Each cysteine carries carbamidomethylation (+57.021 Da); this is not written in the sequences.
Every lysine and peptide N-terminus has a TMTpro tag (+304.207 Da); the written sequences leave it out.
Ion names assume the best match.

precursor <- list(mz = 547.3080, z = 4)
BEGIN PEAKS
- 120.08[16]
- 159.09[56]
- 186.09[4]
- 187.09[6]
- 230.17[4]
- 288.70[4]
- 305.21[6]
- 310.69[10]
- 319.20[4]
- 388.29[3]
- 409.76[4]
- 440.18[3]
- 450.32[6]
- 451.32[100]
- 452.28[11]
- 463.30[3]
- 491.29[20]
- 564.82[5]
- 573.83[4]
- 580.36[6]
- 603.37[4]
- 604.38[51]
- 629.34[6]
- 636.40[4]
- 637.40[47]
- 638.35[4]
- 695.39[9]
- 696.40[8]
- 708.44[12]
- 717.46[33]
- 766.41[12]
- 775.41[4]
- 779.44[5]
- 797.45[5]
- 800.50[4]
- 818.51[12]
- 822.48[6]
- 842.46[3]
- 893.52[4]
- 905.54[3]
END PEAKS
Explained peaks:
451.32,y1 +K
637.40,y2 +W
319.20,y2 2+
708.44,y3 +A
822.48,y4 +N
893.52,y5 +A
491.29,b1 +W
604.38,b2 +L
717.46,b3 +L
818.51,b4 +T
905.54,b5 +S
310.69,y2-NH3 2+
800.50,b4-H2O
463.30,a1
186.09,internal AN
159.09,imm. W
305.21,cleaved tag
Peptide matches:
* WLLTSGTTEANAWK: 0.99
Formula: C88[13C]14H158N20[15N]4O28
Calculated monoisotopic mass: 2185.2028 Da
Error: +0.0 ppm
Bond coverage: 10 of 13
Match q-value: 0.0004
Neutral mass: 2185.203 Da
Stretches of unproven order: G6-E9

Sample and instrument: The analysed material came from Mus musculus. Experimental condition: extract: streptavidin-enriched biotinylated proteins; fraction: fraction 11. The proteins were cleaved with trypsin. The technique used to fragment the peptides was HCD.